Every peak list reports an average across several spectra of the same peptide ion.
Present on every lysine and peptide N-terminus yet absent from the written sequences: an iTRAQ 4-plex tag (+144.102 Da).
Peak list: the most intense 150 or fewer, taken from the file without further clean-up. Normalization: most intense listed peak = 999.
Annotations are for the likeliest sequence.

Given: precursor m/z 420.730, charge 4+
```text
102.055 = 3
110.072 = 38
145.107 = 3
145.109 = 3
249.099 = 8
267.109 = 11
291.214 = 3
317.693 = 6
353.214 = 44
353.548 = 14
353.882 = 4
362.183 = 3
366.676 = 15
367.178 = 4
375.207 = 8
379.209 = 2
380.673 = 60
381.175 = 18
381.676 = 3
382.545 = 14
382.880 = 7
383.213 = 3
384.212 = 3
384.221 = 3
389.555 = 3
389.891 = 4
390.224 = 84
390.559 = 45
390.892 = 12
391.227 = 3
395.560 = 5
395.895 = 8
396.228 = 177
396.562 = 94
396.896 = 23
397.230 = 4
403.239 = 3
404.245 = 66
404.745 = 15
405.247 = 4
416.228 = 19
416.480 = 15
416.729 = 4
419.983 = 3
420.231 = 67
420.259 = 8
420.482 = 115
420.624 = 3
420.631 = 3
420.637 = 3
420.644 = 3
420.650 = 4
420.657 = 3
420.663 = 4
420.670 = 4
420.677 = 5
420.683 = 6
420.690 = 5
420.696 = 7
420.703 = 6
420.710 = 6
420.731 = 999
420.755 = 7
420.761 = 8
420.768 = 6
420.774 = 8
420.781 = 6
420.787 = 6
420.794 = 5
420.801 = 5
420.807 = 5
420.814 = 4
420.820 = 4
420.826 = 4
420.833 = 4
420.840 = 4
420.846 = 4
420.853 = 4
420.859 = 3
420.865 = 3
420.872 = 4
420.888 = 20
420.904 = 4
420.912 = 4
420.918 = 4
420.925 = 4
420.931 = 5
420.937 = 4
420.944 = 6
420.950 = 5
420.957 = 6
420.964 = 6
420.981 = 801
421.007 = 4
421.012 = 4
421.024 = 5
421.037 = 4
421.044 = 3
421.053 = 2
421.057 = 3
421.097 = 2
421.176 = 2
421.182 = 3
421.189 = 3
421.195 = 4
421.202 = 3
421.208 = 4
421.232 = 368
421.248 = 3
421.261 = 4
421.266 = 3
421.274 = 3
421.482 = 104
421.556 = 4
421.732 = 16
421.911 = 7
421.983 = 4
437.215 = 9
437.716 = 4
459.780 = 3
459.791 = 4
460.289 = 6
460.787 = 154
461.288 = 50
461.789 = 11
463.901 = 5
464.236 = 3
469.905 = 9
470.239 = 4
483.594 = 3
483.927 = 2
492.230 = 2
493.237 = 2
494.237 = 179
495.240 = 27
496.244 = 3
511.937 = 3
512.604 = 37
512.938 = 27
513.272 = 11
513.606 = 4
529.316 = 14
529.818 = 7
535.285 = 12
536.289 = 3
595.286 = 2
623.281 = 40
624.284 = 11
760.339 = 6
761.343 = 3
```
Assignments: y1 (291.214) | y3 (535.285) | y4++ (404.245) | y5++ (460.787) | y6++ (529.316) | y6+++ (353.214) | y7+++ (396.228) | y9+++ (483.594) | b2 (379.209) | b3 (494.237) | b4 (623.281) | b5 (760.339) | b5++ (380.673) | b6++ (437.215) | b7+++ (382.545) | b9+++ (463.901) | a4 (595.286) | prec-H2O++++ (416.228) | prec++++ (420.731) | internal-EH-H2O (249.099) | internal-EH (267.109) | imm(E) (102.055) | imm(H) (110.072) | tag ion (145.109) | y6+++ 13C (353.548) | y6+++ 13C2 (353.882) | b5++ 13C (381.175) | b5++ 13C2 (381.676) | b7+++ 13C (382.880) | b7+++ 13C2 (383.213) | y7+++ 13C (396.562) | y7+++ 13C2 (396.896) | y7+++ 13C3 (397.230) | y4++ 13C (404.745) | y4++ 13C2 (405.247) | prec-H2O++++ 13C (416.480) | prec-H2O++++ 13C2 (416.729) | b6++ 13C (437.716) | y5++ 13C (461.288) | y5++ 13C2 (461.789) | b9+++ 13C (464.236) | y9+++ 13C (483.927) | b3 13C (495.240) | b3 13C2 (496.244) | y6++ 13C (529.818) | y3 13C (536.289) | b4 13C (624.284) | b5 13C (761.343)
First choice: SFDEHLKDEK (secure)
Calculated monoisotopic mass: 1678.8892 Da
Explained intensity: 51%
Cleavages seen: 8 of 9
Stretches of unproven order: D8-E9

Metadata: The sample was sourced from Plasmodium falciparum. The experiment used HCD for fragmentation.